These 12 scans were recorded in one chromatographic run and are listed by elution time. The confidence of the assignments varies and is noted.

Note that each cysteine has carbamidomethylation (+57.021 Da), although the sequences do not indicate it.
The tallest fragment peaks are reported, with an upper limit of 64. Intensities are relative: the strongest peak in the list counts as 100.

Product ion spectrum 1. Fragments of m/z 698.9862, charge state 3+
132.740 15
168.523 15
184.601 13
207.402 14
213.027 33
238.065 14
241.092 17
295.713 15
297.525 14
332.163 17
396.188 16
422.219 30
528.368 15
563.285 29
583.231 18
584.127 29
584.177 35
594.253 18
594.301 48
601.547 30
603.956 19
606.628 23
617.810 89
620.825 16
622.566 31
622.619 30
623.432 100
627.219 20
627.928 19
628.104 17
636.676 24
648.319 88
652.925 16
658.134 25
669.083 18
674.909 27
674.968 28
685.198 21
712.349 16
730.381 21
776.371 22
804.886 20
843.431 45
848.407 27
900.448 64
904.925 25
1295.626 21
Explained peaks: 730.381 [y7], 843.431 [y8 +P[+15.9949]], 422.219 [y8(2+)], 900.448 [y9 +G], 563.285 [y11(2+) +PQ], 1295.626 [y13 +P[+15.9949]G], 648.319 [y13(2+)], 712.349 [y15(2+) +GA], 776.371 [y17(2+) +GA], 804.886 [y18(2+) +G], 848.407 [y19(2+) +S], 904.925 [y20(2+) +P[+15.9949]], 396.188 [P[+15.9949]GPQ internal]
Call: GDGGP[+15.9949]SGGAGAP[+15.9949]GPQGP[+15.9949]P[+15.9949]GSKGP[+15.9949]R
How sure: 0.40
Precursor neutral mass: 2093.937 Da

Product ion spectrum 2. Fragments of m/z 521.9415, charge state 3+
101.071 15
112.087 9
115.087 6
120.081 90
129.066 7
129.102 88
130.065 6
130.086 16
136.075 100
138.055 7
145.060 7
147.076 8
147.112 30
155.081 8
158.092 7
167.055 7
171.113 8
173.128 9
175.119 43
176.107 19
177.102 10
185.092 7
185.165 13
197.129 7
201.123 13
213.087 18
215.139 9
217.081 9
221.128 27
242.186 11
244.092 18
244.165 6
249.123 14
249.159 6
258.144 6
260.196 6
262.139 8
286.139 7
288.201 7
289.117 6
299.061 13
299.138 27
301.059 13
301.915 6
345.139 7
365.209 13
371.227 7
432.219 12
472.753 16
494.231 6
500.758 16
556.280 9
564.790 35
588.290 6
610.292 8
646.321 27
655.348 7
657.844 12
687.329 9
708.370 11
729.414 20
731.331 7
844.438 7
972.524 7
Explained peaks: 147.112 [y1 +K], 729.414 [y6], 365.209 [y6(2+)], 844.438 [y7 +D], 972.524 [y8 +K], 657.844 [y11(2+) +DQV], 708.370 [y12(2+) +T], 249.123 [b2 +FT], 129.102 [y1-18], 130.086 [y1-17], 221.128 [a2], 345.139 [TDQ internal], 371.227 [EIK internal], 101.071 [Imm-Q], 120.081 [Imm-F]
Call: FTDQVKDPDEIKK with an M+1 precursor
How sure: 0.98
Elemental formula: C69H111N17O24
Bonds covered: 6 of 12
Precursor neutral mass: 1562.803 Da (M+1 peak)

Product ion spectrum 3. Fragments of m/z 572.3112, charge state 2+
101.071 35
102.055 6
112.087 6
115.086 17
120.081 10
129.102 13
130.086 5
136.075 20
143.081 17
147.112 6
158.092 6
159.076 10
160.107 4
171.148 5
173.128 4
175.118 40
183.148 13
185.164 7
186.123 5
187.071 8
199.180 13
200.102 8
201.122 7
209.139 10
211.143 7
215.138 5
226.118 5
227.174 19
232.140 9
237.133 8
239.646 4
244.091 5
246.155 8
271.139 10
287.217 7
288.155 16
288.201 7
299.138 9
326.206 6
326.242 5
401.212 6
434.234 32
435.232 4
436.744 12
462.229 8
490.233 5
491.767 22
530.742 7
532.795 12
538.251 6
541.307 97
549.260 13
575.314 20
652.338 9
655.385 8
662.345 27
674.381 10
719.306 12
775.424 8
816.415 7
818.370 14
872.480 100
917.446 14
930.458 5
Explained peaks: 175.118 [y1 +R], 246.155 [y2 +A], 434.234 [y4 +ST], 549.260 [y5 +D], 662.345 [y6 +L], 775.424 [y7 +I], 872.480 [y8 +P], 436.744 [y8(2+)], 143.081 [b2 +AA], 271.139 [b3 +Q], 158.092 [y1-17], 491.767 [y9-18(2+)], 115.086 [a2], 101.071 [Imm-Q], 112.087 [Imm-R-17]
Call: AAQPILDSTAR with an M+1 precursor
How sure: 0.99
Elemental formula: C48H83N15O17
Bonds covered: 8 of 10
Precursor neutral mass: 1142.608 Da (M+1 peak)

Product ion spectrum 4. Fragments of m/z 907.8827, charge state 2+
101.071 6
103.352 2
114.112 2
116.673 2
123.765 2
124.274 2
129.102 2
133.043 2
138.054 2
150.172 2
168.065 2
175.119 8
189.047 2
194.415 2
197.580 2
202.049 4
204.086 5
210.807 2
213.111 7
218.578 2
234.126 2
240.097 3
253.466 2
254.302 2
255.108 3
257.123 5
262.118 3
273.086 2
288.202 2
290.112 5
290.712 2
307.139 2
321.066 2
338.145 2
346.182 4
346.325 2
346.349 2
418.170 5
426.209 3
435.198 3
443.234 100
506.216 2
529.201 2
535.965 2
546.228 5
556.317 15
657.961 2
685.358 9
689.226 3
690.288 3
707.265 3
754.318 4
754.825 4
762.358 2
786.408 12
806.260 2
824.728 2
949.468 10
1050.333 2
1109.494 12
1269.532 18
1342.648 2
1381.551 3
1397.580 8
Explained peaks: 175.119 [y1 +R], 346.182 [y4 +GGG], 443.234 [y5 +P], 556.317 [y6 +I], 685.358 [y7 +E], 786.408 [y8 +T], 949.468 [y9 +Y], 1109.494 [y10 +C], 1269.532 [y11 +C], 1397.580 [y12 +Q], 290.112 [b2 +W[+31.9898]A], 418.170 [b3 +Q], 546.228 [b4 +Q], 426.209 [y5-17], 690.288 [y12-18(2+)], 754.318 [y13-18(2+)], 529.201 [b4-17], 689.226 [b5-17], 262.118 [a2], 257.123 [QQ internal], 321.066 [CC internal], 101.071 [Imm-Q], 133.043 [Imm-C(cam)], 754.825 [y13-18(2+) M+1]
Call: W[+31.9898]AQQCCYTEIPGGGR
How sure: 0.90
Elemental formula: C75H111N23O26S2
Bonds covered: 11 of 14
Precursor neutral mass: 1813.751 Da

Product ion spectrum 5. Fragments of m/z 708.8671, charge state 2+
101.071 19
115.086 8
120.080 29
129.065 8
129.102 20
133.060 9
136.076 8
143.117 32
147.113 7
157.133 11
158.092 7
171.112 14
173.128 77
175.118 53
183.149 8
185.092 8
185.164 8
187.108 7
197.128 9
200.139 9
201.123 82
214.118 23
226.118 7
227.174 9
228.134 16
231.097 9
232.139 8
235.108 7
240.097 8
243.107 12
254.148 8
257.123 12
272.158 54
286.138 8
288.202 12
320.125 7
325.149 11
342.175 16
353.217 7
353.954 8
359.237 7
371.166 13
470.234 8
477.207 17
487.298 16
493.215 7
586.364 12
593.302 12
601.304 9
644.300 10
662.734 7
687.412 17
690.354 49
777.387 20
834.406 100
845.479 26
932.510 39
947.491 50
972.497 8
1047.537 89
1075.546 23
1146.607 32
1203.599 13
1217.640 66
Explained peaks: 175.118 [y1 +R], 593.302 [y4 +VW[+31.9898]T], 690.354 [y5 +P], 777.387 [y6 +S], 834.406 [y7 +G], 947.491 [y8 +L], 1075.546 [y9 +Q], 1203.599 [y10 +Q], 214.118 [b2 +VN], 342.175 [b3 +Q], 470.234 [b4 +Q], 158.092 [y1-17], 477.207 [y3-17], 325.149 [b3-17], 371.166 [NQQ internal], 101.071 [Imm-Q]
Call: VNQQLGSPVW[+31.9898]TR
How sure: 0.85
Elemental formula: C61H97N19O20
Bonds covered: 8 of 11
Precursor neutral mass: 1415.720 Da

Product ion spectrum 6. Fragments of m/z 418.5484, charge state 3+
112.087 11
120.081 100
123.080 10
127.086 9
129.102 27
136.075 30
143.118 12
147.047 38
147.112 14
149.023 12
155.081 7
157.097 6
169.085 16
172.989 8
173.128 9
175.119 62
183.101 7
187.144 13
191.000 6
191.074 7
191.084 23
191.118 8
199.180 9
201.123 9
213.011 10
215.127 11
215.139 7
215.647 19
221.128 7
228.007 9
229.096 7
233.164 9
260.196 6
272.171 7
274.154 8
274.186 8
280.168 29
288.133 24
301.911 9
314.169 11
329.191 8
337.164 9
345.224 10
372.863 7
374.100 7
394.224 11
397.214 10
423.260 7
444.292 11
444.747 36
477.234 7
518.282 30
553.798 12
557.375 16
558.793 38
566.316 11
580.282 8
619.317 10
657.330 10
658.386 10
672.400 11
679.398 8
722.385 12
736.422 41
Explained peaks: 175.119 [y1 +R], 215.647 [y3(2+) +VR], 280.168 [y4(2+) +E], 394.224 [y6(2+) +LD], 444.747 [y7(2+) +T], 518.282 [y8(2+) +F], 553.798 [y9(2+) +A], 580.282 [b5], 657.330 [y5-17], 155.081 [b2-64], 191.084 [a2], 397.214 [p-64(3+)], 477.234 [FTLD internal], 112.087 [Imm-R-17], 120.081 [Imm-F]
Call: M[+15.9949]AFTLDEVRR
How sure: 0.99
Elemental formula: C53H88N16O17S
Bonds covered: 8 of 9
Precursor neutral mass: 1252.623 Da
Peptide ends: one end was not made by the enzyme

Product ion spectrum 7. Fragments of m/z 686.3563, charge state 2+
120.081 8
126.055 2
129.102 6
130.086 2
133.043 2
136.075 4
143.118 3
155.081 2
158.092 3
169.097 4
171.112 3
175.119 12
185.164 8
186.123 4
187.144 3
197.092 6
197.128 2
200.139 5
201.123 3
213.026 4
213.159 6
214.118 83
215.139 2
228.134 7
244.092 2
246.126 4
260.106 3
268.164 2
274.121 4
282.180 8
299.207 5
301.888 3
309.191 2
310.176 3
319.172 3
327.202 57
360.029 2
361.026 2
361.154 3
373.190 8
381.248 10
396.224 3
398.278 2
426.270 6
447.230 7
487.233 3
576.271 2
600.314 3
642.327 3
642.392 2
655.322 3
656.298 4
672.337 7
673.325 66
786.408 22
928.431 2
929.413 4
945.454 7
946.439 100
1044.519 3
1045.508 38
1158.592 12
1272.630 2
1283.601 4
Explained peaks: 175.119 [y1 +R], 319.172 [y3 +GS], 447.230 [y4 +Q], 576.271 [y5 +Q[+0.9840]], 673.325 [y6 +P], 786.408 [y7 +L], 946.439 [y8 +C], 1045.508 [y9 +V], 1158.592 [y10 +L], 1272.630 [y11 +N], 214.118 [b2 +VN], 327.202 [b3 +L], 426.270 [b4 +V], 158.092 [y1-17], 656.298 [y6-17], 928.431 [y8-18], 929.413 [y8-17], 197.092 [b2-17], 309.191 [b3-18], 310.176 [b3-17], 186.123 [a2], 299.207 [a3], 398.278 [a4], 185.164 [LV-28 internal], 200.139 [NL-28 internal], 213.159 [LV internal], 228.134 [NL internal], 246.126 [CL-28 internal], 260.106 [VC internal], 274.121 [CL internal], 373.190 [LVC internal], 487.233 [NLVC internal], 133.043 [Imm-C(cam)]
Call: VNLVCLPQ[+0.9840]QGSR
How sure: 0.95
Elemental formula: C57H98N18O19S
Bonds covered: 10 of 11
Precursor neutral mass: 1370.698 Da

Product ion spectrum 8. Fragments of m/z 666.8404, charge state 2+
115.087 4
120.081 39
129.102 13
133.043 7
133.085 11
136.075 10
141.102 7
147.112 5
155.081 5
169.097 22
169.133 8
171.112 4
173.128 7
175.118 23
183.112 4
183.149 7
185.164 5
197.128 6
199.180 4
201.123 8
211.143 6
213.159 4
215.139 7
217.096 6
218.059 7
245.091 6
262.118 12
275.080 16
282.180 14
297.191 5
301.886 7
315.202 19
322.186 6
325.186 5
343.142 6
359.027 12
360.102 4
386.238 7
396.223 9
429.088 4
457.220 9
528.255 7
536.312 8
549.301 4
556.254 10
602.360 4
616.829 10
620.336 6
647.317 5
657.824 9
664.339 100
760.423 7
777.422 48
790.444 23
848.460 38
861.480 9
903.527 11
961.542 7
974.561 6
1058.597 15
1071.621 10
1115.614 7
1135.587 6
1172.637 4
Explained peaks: 175.118 [y1 +R], 322.186 [y2 +F], 664.339 [y6], 777.422 [y7 +L], 848.460 [y8 +A], 961.542 [y9 +L], 1058.597 [y10 +P], 1115.614 [y11 +G], 1172.637 [y12 +G], 218.059 [b2 +CG], 275.080 [b3 +G], 556.254 [b6 +PLA], 647.317 [y6-17], 133.043 [a1], 528.255 [a6], 155.081 [GP internal], 183.149 [PL-28 internal], 211.143 [PL internal], 282.180 [PLA internal], 325.186 [GGPL internal], 120.081 [Imm-F]
Call: CGGPLALPSGTFR
How sure: 0.99
Elemental formula: C58H93N17O17S
Bonds covered: 9 of 12
Precursor neutral mass: 1331.666 Da
Peptide ends: one end was not made by the enzyme

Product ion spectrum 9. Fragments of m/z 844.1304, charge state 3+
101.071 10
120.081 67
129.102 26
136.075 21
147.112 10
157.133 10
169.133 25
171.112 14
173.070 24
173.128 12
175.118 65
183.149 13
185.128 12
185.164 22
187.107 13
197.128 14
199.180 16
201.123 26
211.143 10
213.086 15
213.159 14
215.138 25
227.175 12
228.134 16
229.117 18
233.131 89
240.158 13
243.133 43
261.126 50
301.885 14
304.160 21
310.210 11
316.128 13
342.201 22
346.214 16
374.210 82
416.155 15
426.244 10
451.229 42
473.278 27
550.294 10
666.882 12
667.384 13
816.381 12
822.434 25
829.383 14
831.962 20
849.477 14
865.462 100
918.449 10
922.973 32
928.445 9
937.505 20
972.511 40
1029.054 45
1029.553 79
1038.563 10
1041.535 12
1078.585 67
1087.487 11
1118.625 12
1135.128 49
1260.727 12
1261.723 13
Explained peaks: 175.118 [y1 +R], 849.477 [y7], 666.882 [y11(2+)], 865.462 [y15(2+)], 922.973 [y16(2+) +D], 972.511 [y17(2+) +V], 1029.054 [y18(2+) +L], 1078.585 [y19(2+) +V], 1135.128 [y20(2+) +I], 261.126 [b2 +M[+15.9949]I], 374.210 [b3 +I], 473.278 [b4 +V], 197.128 [b2-64], 310.210 [b3-64], 233.131 [a2], 346.214 [a3], 173.128 [IS-28 internal], 183.149 [PL-28 internal], 185.164 [IV-28 internal], 199.180 [II-28 internal], 201.123 [IS internal], 211.143 [PL internal], 213.159 [IV internal], 227.175 [II internal], 101.071 [Imm-Q], 136.075 [Imm-Y], 667.384 [y11(2+) M+1], 1029.553 [y18(2+) M+1]
Call: M[+15.9949]IIVLVDGPQDRDVISYTPLIR with an M+1 precursor
How sure: 0.90
Elemental formula: C113H189N29O34S
Bonds covered: 9 of 21
Precursor neutral mass: 2529.369 Da (M+1 peak)

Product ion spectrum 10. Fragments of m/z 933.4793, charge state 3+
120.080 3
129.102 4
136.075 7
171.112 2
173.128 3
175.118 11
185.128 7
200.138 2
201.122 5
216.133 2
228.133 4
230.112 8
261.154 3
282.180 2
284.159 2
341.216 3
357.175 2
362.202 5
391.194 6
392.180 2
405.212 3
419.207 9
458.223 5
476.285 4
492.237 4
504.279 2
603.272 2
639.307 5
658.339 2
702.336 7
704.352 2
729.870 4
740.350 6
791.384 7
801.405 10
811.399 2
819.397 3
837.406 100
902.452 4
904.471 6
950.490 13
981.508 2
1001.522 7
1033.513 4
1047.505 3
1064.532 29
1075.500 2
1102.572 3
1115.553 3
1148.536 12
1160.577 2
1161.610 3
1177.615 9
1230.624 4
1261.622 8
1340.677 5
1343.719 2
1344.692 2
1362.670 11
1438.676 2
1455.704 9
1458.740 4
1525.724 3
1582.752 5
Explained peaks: no assignments
Call: no reliable match
Precursor neutral mass: 2797.416 Da

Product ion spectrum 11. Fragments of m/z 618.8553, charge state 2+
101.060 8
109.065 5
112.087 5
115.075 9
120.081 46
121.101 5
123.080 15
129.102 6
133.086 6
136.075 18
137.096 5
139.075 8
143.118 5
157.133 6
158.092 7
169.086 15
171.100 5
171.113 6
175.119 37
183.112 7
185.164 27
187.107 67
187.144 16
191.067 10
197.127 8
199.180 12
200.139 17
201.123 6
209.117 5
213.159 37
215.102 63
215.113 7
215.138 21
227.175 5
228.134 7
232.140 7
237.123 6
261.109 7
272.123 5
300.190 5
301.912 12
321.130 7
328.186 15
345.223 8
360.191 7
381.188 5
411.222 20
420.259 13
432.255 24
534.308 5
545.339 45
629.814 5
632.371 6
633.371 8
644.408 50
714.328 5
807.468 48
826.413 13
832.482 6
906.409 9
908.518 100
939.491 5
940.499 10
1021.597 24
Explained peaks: 175.119 [y1 +R], 232.140 [y2 +G], 345.223 [y3 +L], 432.255 [y4 +S], 545.339 [y5 +I], 644.408 [y6 +V], 807.468 [y7 +Y], 908.518 [y8 +T], 1021.597 [y9 +I], 215.102 [b2 +DV], 328.186 [b3 +I], 158.092 [y1-17], 215.113 [y2-17], 411.222 [b4-18], 187.107 [a2], 300.190 [a3], 143.118 [LG-28 internal], 171.113 [LG internal], 183.112 [IS-18 internal], 185.164 [VI-28 internal], 187.144 [IT-28 internal], 197.127 [IT-18 internal], 201.123 [IS internal], 213.159 [VI internal], 215.138 [IT internal], 112.087 [Imm-R-17], 136.075 [Imm-Y]
Call: DVITYVISLGR with an M+1 precursor
How sure: 0.99
Elemental formula: C56H94N14O17
Bonds covered: 9 of 10
Precursor neutral mass: 1235.696 Da (M+1 peak)

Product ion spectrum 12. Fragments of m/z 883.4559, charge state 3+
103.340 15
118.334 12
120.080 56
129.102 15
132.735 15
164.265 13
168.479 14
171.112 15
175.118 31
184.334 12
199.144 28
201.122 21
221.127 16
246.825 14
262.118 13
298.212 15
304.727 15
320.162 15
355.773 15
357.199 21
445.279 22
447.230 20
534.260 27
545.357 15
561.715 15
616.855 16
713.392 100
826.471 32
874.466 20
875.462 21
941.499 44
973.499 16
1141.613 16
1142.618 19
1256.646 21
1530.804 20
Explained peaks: 175.118 [y1 +R], 713.392 [y6], 357.199 [y6(2+)], 826.471 [y7 +L], 941.499 [y8 +D], 1141.613 [y10 +SL], 1256.646 [y11 +D], 199.144 [b2 +VV], 298.212 [b3 +V], 445.279 [b4 +F], 201.122 [VT internal], 262.118 [NF internal], 120.080 [Imm-F], 1142.618 [y10 M+1]
Call: VVVFVTDGVNFGGTDSLDLPAQELR
How sure: 0.40
Precursor neutral mass: 2647.346 Da

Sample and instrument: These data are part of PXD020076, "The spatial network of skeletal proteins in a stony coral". The sample comes from Stylophora pistillata. The study maps spatial protein–protein interactions among the organic matrix proteins embedded in the skeleton of the stony coral Stylophora pistillata. Cleaned, powdered skeleton was chemically cross-linked with BS3, then decalcified in EDTA, giving EDTA-soluble and EDTA-insoluble protein fractions. Cross-linked peptides were identified by tandem mass spectrometry to build interaction networks. Protease: trypsin. Instrument | Q Exactive HF.